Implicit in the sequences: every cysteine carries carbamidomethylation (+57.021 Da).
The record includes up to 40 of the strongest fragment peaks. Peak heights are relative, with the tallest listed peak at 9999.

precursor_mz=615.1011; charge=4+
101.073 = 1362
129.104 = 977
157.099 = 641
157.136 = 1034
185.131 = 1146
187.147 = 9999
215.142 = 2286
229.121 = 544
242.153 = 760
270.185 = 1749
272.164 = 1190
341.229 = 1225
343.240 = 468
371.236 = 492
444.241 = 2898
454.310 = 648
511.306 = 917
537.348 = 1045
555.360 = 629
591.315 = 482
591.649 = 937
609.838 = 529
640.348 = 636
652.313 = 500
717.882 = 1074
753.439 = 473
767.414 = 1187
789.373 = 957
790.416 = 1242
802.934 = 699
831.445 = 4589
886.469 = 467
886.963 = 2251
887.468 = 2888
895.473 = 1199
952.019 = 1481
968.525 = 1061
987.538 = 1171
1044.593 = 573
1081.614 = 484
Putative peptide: TIGVLALQGAVSEHLSQIEGLGHK [high]
Modified residues: none
Calculated monoisotopic mass: 2456.3387 Da
Source protein: glutaminase (pdxT, A0A1D2L149)
Organism: Brochothrix thermosphacta
Neutral mass: 2456.375 Da
Fragment matches: 511.306 -> y_5; 640.348 -> y_6 +E; 753.439 -> y_7 +I; 968.525 -> y_9 +SQ; 1081.614 -> y_10 +L; 609.838 -> y_11++ +H; 717.882 -> y_13++ +SE; 767.414 -> y_14++ +V; 802.934 -> y_15++ +A; 831.445 -> y_16++ +G; 895.473 -> y_17++ +Q; 952.019 -> y_18++ +L; 987.538 -> y_19++ +A; 215.142 -> b_2 +TI; 272.164 -> b_3 +G; 371.236 -> b_4 +V; 555.360 -> b_6 +LA; 129.104 -> y_1-H2O; 886.469 -> y_17-H2O++; 886.963 -> y_17-NH3++; 537.348 -> b_6-H2O; 187.147 -> a_2; 343.240 -> a_4; 157.099 -> GV internal; 157.136 -> LA-CO internal; 185.131 -> LA internal; 242.153 -> LQ internal; 270.185 -> IGV internal; 101.073 -> immonium Q; 887.468 -> y_17-NH3++ M+1

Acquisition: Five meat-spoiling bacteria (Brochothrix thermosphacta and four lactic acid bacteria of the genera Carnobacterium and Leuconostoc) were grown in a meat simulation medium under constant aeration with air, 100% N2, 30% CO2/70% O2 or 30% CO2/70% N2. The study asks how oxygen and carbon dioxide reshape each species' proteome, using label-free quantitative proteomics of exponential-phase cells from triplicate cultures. The sample: material: bacterial cells; medium: meat simulation medium; time: exponential growth phase. Digestion protease: trypsin. MS instrument: Q Exactive HF-X | fragmentation: HCD.